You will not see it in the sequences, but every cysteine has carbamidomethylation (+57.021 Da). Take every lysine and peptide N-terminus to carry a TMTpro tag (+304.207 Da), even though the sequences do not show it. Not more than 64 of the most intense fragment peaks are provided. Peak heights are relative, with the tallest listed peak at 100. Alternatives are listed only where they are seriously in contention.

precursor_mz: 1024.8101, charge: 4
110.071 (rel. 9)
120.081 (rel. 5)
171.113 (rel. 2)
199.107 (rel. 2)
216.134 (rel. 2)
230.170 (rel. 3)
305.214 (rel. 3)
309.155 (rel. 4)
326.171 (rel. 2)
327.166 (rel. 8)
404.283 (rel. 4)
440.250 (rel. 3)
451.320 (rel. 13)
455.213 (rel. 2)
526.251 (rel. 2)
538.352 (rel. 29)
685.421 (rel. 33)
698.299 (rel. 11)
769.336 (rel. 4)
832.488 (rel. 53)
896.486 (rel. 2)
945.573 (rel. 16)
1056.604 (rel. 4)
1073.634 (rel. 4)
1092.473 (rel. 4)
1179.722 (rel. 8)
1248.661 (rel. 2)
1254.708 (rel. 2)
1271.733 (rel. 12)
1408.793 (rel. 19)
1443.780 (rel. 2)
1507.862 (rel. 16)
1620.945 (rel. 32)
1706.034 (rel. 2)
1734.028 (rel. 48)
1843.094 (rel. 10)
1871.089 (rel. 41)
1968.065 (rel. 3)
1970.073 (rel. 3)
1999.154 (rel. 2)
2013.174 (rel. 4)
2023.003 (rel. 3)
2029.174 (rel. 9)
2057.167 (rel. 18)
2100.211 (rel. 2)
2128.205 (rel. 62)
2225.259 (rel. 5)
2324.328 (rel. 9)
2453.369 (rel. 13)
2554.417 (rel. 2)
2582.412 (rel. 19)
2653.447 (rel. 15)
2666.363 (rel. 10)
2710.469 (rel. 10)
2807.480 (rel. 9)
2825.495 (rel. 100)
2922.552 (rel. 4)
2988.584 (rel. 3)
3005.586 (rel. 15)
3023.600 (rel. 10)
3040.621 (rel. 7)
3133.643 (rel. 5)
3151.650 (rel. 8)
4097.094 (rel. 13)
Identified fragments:
  451.320 y1 +K
  538.352 y2 +S
  685.421 y3 +F
  832.488 y4 +F
  945.573 y5 +I
  1073.634 y6 +Q
  1271.733 y8 +PT
  1443.780 y10 +GD
  404.283 b1 +V
  1179.722 b5
  1408.793 b7 +ND
  1507.862 b8 +V
  1620.945 b9 +L
  1734.028 b10 +L
  1871.089 b11 +H
  2057.167 b12 +W
  2128.205 b13 +A
  2225.259 b14 +P
  2324.328 b15 +V
  2453.369 b16 +E
  2582.412 b17 +E
  2653.447 b18 +A
  2710.469 b19 +G
  2825.495 b20 +D
  2922.552 b21 +P
  3023.600 b22 +T
  3151.650 b23 +Q
  1056.604 y6-NH3
  1254.708 y8-NH3
  2807.480 b20-H2O
  3005.586 b22-H2O
  3133.643 b23-H2O
  1706.034 a10
  1843.094 a11
  2029.174 a12
  2100.211 a13
  2554.417 a17
  171.113 int(PT-CO)
  199.107 int(PT)
  309.155 int(PTQ-H2O)
  326.171 int(PVE)
  327.166 int(PTQ)
  440.250 int(PTQI)
  455.213 int(PVEE)
  526.251 int(PVEEA)
  110.071 imm H
  120.081 imm F
  305.214 intact tag
Sequence: VVEKDNDVLLHWAPVEEAGDPTQIFFSK
Estimated probability: 99%
Alternatives: n/a
Modifications: only the fixed ones
Chemical formula: C170[13C]21H294N38[15N]6O54
Monoisotopic mass: 4095.2139 Da
Precursor mass error: -0.6 ppm
Source protein: TBC1 domain family member 17 (Tbc1d17, A6JAS9)
Precursor neutral mass: 4095.211 Da
Order taken from the database: V2-D5, N6-D7

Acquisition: The sample is from Rattus norvegicus. Conditions of this sample: material: hippocampus; time: aged (70 weeks old at start); tmt mix: ethanol gavage and water gavage rats; fraction: 17. enzyme=trypsin. Spectra were acquired on Q Exactive HF.